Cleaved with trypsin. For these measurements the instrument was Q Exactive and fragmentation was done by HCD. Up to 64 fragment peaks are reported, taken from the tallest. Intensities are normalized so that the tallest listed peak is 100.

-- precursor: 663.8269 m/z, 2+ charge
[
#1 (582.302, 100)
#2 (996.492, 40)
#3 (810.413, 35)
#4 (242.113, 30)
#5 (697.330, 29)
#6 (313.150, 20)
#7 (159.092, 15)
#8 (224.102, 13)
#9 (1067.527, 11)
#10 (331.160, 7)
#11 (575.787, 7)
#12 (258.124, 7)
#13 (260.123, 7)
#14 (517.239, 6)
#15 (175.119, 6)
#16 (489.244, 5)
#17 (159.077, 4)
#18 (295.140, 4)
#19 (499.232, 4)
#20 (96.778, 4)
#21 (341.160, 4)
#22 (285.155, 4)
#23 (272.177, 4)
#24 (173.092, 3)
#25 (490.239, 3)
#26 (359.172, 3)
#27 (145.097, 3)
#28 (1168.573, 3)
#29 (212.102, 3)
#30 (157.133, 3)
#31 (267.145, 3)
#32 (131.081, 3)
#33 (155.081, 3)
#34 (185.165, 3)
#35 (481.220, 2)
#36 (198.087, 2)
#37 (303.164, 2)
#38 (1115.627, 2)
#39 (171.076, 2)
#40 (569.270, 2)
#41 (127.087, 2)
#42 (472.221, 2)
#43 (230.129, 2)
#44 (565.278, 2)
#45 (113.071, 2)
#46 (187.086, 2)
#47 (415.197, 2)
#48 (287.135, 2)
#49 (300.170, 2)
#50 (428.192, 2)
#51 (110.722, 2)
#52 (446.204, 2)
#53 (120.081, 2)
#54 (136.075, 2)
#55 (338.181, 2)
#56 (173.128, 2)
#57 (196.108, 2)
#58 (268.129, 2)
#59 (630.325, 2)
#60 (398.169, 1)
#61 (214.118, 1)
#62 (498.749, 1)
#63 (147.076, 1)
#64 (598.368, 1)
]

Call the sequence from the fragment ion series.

The uncharged mass of the precursor at m/z 663.8269 (2+) is 1325.639 Da.

y ladder, read from the C-terminal end, beginning with water plus a proton (19.018):
y1 175.119: +156.101 = R
y2 338.181: +163.062 = Y
y4 582.302: +244.121 = possibly F + P, or L/I + M
y5 697.330: +115.028 = D
y6 810.413: +113.083 = L/I
y7 996.492: +186.079 = W
y8 1067.527: +71.035 = A
y9 1168.573: +101.046 = T
From the last y ion to the whole peptide (MH+): 158.07 = possibly A + S, or G + T

b series (read from the N-terminus; start 1.007, a proton):
b2 159.077: +158.070 = possibly A + S, or G + T
b3 260.123: +101.046 = T
b4 331.160: +71.037 = A
b5 517.239: +186.079 = W
b6 630.325: +113.086 = L/I

Combined: <158.070>TAWLD<244.121>YR. These steps give only the mass of each gap. L stands for leucine or isoleucine, which have the same mass.

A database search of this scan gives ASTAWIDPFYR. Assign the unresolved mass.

158.070 = AS (calculated 158.069)
244.121 = PF (calculated 244.121)
Calculated mass 1325.640 Da; observed 1325.639 Da.

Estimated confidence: 99%
Peak identities: 582.30 [y4] | 996.49 [y7] | 810.41 [y6] | 242.11 [b3-H2O] | 697.33 [y5] | 313.15 [b4-H2O] | 159.09 [imm W] | 1067.53 [y8] | 331.16 [b4] | 575.79 [y9-H2O^2] | 258.12 [internal-AW] | 260.12 [b3] | 517.24 [b5] | 175.12 [y1] | 489.24 [a5] | 159.08 [b2] | 499.23 [b5-H2O] | 341.16 [internal-TAW-H2O] | 272.18 [internal-WI-CO] | 173.09 [internal-TA] | 490.24 [y7-NH3^2] | 359.17 [internal-TAW] | 145.10 [internal-TA-CO] | 1168.57 [y9] | 131.08 [a2] | 155.08 [internal-TA-H2O] | 303.16 [a4] | 230.13 [internal-AW-CO] | 565.28 [y4-NH3] | 415.20 [internal-WID] | 300.17 [internal-WI] | 446.20 [internal-STAW] | 120.08 [imm F] | 136.08 [imm Y] | 338.18 [y2] | 630.33 [b6] | 498.75 [y7^2]